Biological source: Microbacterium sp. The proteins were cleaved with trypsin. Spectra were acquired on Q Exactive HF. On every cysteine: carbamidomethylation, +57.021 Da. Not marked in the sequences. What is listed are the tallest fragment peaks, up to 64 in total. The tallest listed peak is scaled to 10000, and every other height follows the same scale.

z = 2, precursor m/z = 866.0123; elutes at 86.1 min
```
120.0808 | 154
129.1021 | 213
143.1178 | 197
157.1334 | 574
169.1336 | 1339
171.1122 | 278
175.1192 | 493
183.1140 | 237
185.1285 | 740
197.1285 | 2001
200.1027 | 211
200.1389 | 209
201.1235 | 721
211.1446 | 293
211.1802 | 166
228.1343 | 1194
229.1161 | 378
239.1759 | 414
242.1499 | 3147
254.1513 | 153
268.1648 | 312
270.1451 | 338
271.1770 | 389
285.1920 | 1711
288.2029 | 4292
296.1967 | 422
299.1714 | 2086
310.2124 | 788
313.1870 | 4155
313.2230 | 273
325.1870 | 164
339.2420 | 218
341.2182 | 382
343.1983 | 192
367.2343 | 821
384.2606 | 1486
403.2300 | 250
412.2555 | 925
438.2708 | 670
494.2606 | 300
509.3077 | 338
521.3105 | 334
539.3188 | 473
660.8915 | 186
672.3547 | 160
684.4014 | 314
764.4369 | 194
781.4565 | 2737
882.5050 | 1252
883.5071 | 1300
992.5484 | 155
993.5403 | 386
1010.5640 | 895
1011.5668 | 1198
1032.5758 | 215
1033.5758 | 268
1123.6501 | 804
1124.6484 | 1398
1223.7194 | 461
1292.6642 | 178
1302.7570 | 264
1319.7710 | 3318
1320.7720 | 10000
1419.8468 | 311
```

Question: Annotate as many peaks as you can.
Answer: 288.2029 (y2); 313.1870 (b4); 1319.7710 (y12); 242.1499 (b3); 781.4565 (y7); 197.1285 (int VP); 285.1920 (a4); 384.2606 (a5); 169.1336 (int VP-CO); 883.5071 (y8+i); 882.5050 (y8); 228.1343 (int GAV); 412.2555 (b5); 1010.5640 (y9); 367.2343 (int AVPV); 1123.6501 (y10); 310.2124 (int PVL); 185.1285 (b2); 201.1235 (int ID-CO); 438.2708 (int PVLQ); 157.1334 (a2); 175.1192 (y1); 539.3188 (int PVLQT); 296.1967 (int VPV); 271.1770 (y2-NH3); 993.5403 (y9-NH3); 341.2182 (int VLQ); 229.1161 (int ID); 509.3077 (b6); 684.4014 (y6); 268.1648 (int AVP); 494.2606 (int PPAID); 171.1122 (int LG); 403.2300 (y3); 143.1178 (int LG-CO); 764.4369 (y7-NH3); 343.1983 (int LQT); 325.1870 (int GAVP); 992.5484 (y9-H2O)

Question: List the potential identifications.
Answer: ALGAVPVLQTPPAIDIR (prob. 0.99)

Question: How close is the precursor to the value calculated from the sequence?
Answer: Expected m/z 866.0118; deviation +0.6 ppm.